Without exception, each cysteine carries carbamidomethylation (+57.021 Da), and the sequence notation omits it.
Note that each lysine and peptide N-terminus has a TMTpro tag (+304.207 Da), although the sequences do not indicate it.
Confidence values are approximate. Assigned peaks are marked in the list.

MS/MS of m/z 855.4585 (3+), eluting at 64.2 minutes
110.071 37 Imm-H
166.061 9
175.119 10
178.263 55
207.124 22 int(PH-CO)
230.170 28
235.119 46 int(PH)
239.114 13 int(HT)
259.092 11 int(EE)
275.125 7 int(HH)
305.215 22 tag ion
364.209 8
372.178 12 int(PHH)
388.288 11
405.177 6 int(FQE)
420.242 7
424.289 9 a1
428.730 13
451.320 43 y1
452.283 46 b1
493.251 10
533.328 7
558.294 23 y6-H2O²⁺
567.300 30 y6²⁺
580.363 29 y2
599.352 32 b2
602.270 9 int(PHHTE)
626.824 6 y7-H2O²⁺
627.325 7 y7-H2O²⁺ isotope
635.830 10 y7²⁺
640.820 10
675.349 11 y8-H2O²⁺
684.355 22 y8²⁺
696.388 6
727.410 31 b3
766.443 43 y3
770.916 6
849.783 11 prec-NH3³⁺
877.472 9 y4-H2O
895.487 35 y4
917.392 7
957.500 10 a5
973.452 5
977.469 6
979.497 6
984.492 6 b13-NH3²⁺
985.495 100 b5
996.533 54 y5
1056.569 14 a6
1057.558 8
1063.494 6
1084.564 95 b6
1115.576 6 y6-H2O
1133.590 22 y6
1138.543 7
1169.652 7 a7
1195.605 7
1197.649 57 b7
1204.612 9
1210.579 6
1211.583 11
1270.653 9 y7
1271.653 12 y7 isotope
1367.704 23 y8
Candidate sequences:
  FFQEEVIPHHTEWEK (near certain)
Modified residues: only the fixed ones; Chemical formula: C108[13C]14H176N24[15N]4O32; Calculated mass: 2563.3357 Da; Bonds covered: 13 of 14; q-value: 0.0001; Protein: Long-chain specific acyl-CoA dehydrogenase, mitochondrial (Acadl, P51174); Position in protein: 67-81; Observed mass: 2563.354 Da

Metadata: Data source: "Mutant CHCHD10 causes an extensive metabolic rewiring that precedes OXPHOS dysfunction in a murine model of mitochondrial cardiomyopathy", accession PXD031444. Sample source (organism): Mus musculus. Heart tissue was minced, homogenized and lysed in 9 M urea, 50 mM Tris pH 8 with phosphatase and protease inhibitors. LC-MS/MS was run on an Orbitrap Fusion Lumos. Digest: trypsin. Fragment spectra were generated by HCD and measured on Orbitrap Fusion Lumos.